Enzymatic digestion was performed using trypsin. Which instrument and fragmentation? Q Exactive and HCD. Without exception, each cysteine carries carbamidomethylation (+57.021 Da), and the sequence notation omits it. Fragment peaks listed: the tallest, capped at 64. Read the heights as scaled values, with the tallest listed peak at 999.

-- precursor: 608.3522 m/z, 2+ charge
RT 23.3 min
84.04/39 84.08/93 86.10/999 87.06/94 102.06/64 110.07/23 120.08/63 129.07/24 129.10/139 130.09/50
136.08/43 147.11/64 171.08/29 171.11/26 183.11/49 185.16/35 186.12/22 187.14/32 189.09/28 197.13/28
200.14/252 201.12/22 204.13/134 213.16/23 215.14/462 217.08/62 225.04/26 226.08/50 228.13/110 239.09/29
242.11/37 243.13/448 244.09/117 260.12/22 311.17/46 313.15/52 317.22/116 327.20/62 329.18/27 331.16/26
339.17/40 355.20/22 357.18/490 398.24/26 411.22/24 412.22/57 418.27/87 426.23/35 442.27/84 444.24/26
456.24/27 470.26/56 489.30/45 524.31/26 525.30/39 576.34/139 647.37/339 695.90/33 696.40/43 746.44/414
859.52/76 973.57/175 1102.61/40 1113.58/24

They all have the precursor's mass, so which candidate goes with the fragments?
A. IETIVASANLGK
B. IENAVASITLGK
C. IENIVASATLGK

IENIVASATLGK, option C. Matched b and y ion counts: 6 for A, 9 for B and 14 for C.

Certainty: very high
Marked peaks:
84.04,imm. E-H2O
84.08,imm. K-NH3
86.10,imm. L/I
87.06,imm. N
102.06,imm. E
129.10,y1-H2O
130.09,y1-NH3
147.11,y1
171.11,internal-VA
185.16,internal-IV-CO
186.12,y2-H2O
200.14,internal-NI-CO
204.13,y2
213.16,internal-IV
215.14,a2
226.08,internal-EN-H2O
228.13,internal-NI
242.11,internal-SAT-H2O
243.13,b2
244.09,internal-EN
260.12,internal-SAT
317.22,y3
327.20,internal-NIV
329.18,a3
331.16,internal-ASAT
339.17,b3-H2O
357.18,b3
398.24,internal-NIVA
418.27,y4
442.27,a4
456.24,internal-ENIV
470.26,b4
489.30,y5
576.34,y6
647.37,y7
746.44,y8
859.52,y9
973.57,y10
1102.61,y11